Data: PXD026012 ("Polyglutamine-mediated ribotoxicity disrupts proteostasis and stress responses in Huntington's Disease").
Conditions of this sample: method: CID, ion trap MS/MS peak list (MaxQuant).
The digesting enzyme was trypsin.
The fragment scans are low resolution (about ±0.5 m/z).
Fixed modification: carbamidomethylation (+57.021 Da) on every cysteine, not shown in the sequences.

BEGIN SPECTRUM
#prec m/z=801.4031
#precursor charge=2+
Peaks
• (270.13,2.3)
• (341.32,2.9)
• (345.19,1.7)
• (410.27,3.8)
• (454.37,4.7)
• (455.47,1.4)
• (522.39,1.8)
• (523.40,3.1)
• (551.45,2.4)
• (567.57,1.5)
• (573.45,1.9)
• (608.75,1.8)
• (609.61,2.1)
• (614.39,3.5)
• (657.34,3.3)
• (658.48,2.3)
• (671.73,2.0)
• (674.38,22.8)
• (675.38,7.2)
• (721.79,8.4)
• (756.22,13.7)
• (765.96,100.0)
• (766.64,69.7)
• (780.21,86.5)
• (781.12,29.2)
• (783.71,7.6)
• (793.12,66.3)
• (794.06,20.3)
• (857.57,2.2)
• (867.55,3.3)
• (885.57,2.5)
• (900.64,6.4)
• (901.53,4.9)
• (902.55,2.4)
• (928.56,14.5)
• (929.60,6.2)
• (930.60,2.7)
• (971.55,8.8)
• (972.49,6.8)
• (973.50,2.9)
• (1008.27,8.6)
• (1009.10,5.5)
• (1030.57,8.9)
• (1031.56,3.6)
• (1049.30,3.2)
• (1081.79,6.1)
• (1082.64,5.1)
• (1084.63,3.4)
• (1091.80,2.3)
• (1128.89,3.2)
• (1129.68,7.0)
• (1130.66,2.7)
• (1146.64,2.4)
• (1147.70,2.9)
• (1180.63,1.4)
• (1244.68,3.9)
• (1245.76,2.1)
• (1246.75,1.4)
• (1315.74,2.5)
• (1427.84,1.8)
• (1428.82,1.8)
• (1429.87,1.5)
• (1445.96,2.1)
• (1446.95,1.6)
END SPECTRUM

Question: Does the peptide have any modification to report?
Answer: Yes, record carbamylation on the N-terminus.

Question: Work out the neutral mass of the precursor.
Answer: (m/z − 1.00728) × 2 = 1600.792 Da.

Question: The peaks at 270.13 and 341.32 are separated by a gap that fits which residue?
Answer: Delta = 71.19; match: alanine (A) (residue mass 71.04).

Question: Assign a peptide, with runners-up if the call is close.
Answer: [Carbamyl]-LLACIASRPGQCGR
Probability correct: 85%

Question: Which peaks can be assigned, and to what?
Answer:
y6	674.38
y10^2	551.45
b2	270.13
b3	341.32
b5	614.39
b8	928.56
y9-17	971.55
y10-17	1084.63
y11-17	1244.68
y12-17	1315.74
y6 iso1	675.38
b8 iso1	929.60
y9-17 iso1	972.49
y11-17 iso1	1245.76

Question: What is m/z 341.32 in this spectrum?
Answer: The peak at m/z 341.32 is the ion b3, which here means the first 3 residues (LLA), charge 1+.

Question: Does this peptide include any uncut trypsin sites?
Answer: No site was missed.